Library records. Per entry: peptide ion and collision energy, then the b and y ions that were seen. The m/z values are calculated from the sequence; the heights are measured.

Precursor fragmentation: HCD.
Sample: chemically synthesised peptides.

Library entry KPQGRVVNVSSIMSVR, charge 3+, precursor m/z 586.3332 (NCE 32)
175.119	103	y1
226.155	34	b2
303.176	11	y5²⁺
361.219	34	y3
390.208	34	y7²⁺
440.262	57	b8²⁺
489.796	46	b9²⁺
492.260	92	y4
533.312	34	b10²⁺
605.344	46	y5
633.370	11	b12²⁺
692.376	103	y6
702.393	80	y13²⁺
742.406	11	b14²⁺
766.422	207	y14²⁺
779.408	149	y7
814.949	999	y15²⁺
878.476	23	y8
879.516	23	b8
992.519	23	y9

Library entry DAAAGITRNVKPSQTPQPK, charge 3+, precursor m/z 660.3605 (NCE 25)
187.071	200	b2
244.166	200	y2
258.108	400	b3
441.738	400	y8²⁺
825.968	400	y15²⁺
861.487	400	y16²⁺
868.458	400	b17²⁺
882.468	999	y8
969.511	400	b10

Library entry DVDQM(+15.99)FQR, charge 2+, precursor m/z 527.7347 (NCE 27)
175.119	200	y1
215.103	470	b2
303.178	140	y2
330.130	100	b3
363.174	70	y5²⁺
420.687	270	y6²⁺
450.246	260	y3
458.188	50	b4
470.221	30	y7²⁺
597.281	300	y4
605.224	60	b5
725.340	250	y5
752.292	10	b6
840.367	999	y6

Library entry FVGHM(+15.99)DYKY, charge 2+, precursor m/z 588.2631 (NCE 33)
182.081	460	y1
247.144	559	b2
304.166	80	b3
310.176	659	y2
352.147	30	b6²⁺
436.684	150	y6²⁺
441.224	240	b4
465.195	490	y7²⁺
473.239	420	y3
497.726	110	b8²⁺
514.729	250	y8²⁺
588.266	699	y4
703.287	799	b6
735.302	250	y5
866.350	739	b7
872.361	140	y6
929.382	999	y7
994.445	50	b8
1028.451	110	y8

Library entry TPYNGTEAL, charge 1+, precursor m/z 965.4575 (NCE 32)
199.108	659	b2
362.171	679	b3
476.214	999	b4
533.235	609	b5
604.294	180	y6
634.283	340	b6
763.326	649	b7
834.363	400	b8
864.410	440	y8

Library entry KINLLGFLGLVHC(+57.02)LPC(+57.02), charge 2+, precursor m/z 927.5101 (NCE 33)
179.048	180	y1
242.186	30	b2
276.101	999	y2
356.229	40	b3
389.185	120	y3
469.313	80	b4
582.397	100	b5
639.419	50	b6
653.406	140	b12²⁺
686.275	180	y5
733.421	150	b13²⁺
785.343	30	y6
786.487	50	b7
789.963	60	b14²⁺
838.489	10	b15²⁺
899.571	60	b8
955.449	50	y8
1068.533	30	y9
1069.677	100	b10
1168.745	190	b11
1215.601	20	y10
1272.623	100	y11
1305.804	80	b12
1385.707	60	y12
1465.835	70	b13
1498.791	20	y13
1578.919	110	b14
1612.834	30	y14

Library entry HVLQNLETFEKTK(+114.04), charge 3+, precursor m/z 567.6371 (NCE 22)
237.135	80	b2
261.156	100	y1
296.664	220	b5²⁺
350.219	70	b3
353.206	480	b6²⁺
362.203	40	y2
383.708	150	y5²⁺
417.727	250	b7²⁺
434.232	330	y6²⁺
468.251	200	b8²⁺
478.277	150	b4
490.298	140	y3
498.753	60	y7²⁺
592.320	969	b5
619.341	460	y4
705.404	460	b6
720.878	90	b12²⁺
766.409	480	y5
834.447	380	b7
867.457	999	y6
935.495	180	b8
996.500	440	y7

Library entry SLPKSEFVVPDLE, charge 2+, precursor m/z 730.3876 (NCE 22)
148.060	10	y1
201.123	20	b2
261.145	60	y2
298.176	20	b3
473.224	999	y4
494.279	30	b9²⁺
542.805	10	b10²⁺
572.293	110	y5
600.319	30	b11²⁺
630.330	170	y11²⁺
656.861	30	b12²⁺
789.414	10	b7
888.483	70	b8
987.551	519	b9
1199.631	40	b11
1259.652	20	y11

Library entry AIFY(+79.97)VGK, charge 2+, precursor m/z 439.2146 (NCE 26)
147.113	10	y1
185.128	170	b2
204.134	40	y2
303.203	130	y3
332.197	10	b3
347.154	100	y5²⁺
403.696	50	y6²⁺
546.232	140	y4
693.301	999	y5
806.385	20	y6